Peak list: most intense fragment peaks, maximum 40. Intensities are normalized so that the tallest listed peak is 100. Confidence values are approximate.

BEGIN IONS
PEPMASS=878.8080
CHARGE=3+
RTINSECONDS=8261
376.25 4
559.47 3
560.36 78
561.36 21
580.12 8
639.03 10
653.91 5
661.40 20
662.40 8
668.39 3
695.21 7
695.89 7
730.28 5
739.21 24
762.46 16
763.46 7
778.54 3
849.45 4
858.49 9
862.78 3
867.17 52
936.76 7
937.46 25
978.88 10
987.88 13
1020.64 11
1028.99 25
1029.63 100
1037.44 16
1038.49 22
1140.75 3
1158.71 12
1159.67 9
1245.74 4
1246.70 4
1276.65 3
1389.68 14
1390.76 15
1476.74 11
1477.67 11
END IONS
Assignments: 376.25 y1, 560.36 y3, 561.36 y3 M+1, 580.12 y9^2+, 639.03 b11^2+, 661.40 y4, 662.40 y4 M+1, 695.21 b12^2+, 739.21 b13^2+, 762.46 y5, 763.46 y5 M+1, 778.54 b14-H2O^2+, 849.45 b6, 858.49 y6-NH3, 937.46 b17^2+, 987.88 b18^2+, 1028.99 b19-H2O^2+, 1037.44 b8, 1038.49 b19^2+, 1140.75 y9-H2O, 1158.71 y9, 1159.67 y9 M+1, 1245.74 y10, 1276.65 b11, 1389.68 b12, 1390.76 b12 M+1, 1476.74 b13, 1477.67 b13 M+1
First choice: [+229.1629]-DSMNATSTPAALSPSVLTTPSK[+229.1629] (fairly confident, 90%)
Mods: a TMT 6/10/11-plex tag on the N-terminus and a TMT 6/10/11-plex tag on K22 | Mass error: +1.3 ppm | Explained intensity: 66% | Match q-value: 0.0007 | Species: Homo sapiens | Order not fixed by the main ion series: D1-T6, S7-T8, P9-A11, P14-L17, P20-S21

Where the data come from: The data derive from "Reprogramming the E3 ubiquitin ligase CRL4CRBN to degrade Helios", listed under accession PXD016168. This sample is of Homo sapiens origin. The sample: run type: fraction series; strain: Jurkat; material: cells; health: T-cell acute lymphoblastic leukemia cell line; time: 4 hours; tmt channels: vehicle (DMSO) x3, ALV1 1 µM, ALV2 1 µM; fraction: 7. Proteins were digested with trypsin. The instrument in this experiment was Orbitrap Fusion Lumos; ions were fragmented by CID. Low-resolution MS/MS; allow 0.5 m/z on fragment masses.